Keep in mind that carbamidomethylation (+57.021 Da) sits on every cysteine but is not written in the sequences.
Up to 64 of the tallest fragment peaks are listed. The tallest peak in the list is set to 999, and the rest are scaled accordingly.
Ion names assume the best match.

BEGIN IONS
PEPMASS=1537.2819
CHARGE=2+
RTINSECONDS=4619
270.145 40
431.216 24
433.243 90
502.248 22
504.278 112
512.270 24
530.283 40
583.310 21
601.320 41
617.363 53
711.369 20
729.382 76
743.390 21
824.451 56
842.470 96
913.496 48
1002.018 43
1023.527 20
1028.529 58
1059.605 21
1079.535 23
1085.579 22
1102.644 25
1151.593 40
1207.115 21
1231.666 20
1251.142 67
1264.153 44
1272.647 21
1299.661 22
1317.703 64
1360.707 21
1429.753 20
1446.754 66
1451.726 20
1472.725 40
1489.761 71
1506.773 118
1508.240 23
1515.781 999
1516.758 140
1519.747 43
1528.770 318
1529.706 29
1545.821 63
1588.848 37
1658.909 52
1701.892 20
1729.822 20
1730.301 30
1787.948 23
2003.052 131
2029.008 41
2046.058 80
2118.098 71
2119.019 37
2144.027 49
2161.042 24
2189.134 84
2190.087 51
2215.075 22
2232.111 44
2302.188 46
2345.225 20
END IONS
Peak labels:
433.243 → y4
504.278 → y5 +A
617.363 → y6 +L
1102.644 → y10
1231.666 → y11 +E
1360.707 → y12 +E
1489.761 → y13 +E
1588.848 → y14 +V
1701.892 → y15 +L
2046.058 → y18 +SQE
1023.527 → y18 2+
2161.042 → y19 +D
2232.111 → y20 +A
2345.225 → y21 +L
1272.647 → y23 2+ +AQ
530.283 → b5
601.320 → b6 +A
729.382 → b7 +Q
842.470 → b8 +L
913.496 → b9 +A
1028.529 → b10 +D
1472.725 → y13-NH3
2029.008 → y18-NH3
2144.027 → y19-NH3
2215.075 → y20-NH3
1264.153 → y23-NH3 2+
270.145 → b3-H2O
512.270 → b5-H2O
583.310 → b6-H2O
711.369 → b7-H2O
824.451 → b8-H2O
1528.770 → precursor-NH3 2+
431.216 → int STLE
Interpretation: VSTLEAQLADSQELVEEETRGK[+43.0058]LAAQSK
Confidence in the match: good
Precursor mass error: -2.7 ppm
Explained intensity: 41%
Measured neutral mass: 3072.549 Da

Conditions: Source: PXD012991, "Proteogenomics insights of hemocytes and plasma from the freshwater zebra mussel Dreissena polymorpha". The sample comes from Dreissena polymorpha. Cleaved with trypsin. Instrument of acquisition: Q Exactive.